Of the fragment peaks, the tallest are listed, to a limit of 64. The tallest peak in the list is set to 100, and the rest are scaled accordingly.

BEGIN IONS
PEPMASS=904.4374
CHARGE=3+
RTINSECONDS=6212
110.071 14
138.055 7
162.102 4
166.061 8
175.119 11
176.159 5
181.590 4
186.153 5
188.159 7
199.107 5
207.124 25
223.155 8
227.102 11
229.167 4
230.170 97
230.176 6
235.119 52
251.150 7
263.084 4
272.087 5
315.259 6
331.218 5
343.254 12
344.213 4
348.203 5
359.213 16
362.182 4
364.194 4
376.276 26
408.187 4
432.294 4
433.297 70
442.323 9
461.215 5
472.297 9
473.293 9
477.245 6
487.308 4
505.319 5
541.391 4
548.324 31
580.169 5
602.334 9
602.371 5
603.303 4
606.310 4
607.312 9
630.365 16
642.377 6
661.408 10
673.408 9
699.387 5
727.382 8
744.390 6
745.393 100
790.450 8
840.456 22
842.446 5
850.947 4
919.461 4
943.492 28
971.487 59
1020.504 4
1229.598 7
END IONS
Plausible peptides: {"[Acetyl]-TEK[TMT6plex]DPEPHLEEDDDELDGK[TMT6plex]": "confident, 99%"}
Mods: acetylation on the N-terminus, a TMT 6/10/11-plex tag on K3 and a TMT 6/10/11-plex tag on K19
Chemical formula: C109[13C]8H181N25[15N]2O46
Precursor mass error: +1.5 ppm
Bonds covered: 11 of 18
From protein: Rho GDP-dissociation inhibitor 2 (A0A8D1SBT4)
Location: 2-20
Taxon: Sus scrofa
Order taken from the database: T1-K3, P7-H8, L9-D12
Marked peaks:
m/z 376.276: y1
m/z 433.297: y2
m/z 548.324: y3
m/z 661.408: y4
m/z 790.450: y5
m/z 1020.504: y7
m/z 630.365: b3
m/z 745.393: b4
m/z 842.446: b5
m/z 971.487: b6
m/z 603.303: b8^2
m/z 727.382: b4-H2O
m/z 364.194: b4-H2O^2
m/z 477.245: b6-H2O^2
m/z 602.371: a3
m/z 943.492: a6
m/z 199.107: PE-CO internal
m/z 207.124: PH-CO internal
m/z 223.155: HL-CO internal
m/z 227.102: PE internal
m/z 235.119: PH internal
m/z 251.150: HL internal
m/z 348.203: PHL internal
m/z 461.215: PEPH internal
m/z 473.293: K[TMT6plex]D internal
m/z 487.308: EK[TMT6plex] internal
m/z 602.334: EK[TMT6plex]D internal
m/z 699.387: EK[TMT6plex]DP internal
m/z 110.071: immonium H
m/z 230.170: whole tag

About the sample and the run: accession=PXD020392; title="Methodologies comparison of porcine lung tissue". The sample was obtained from Sus scrofa domesticus. Protease for the digest: trypsin. Acquisition: HCD on Orbitrap Fusion Lumos.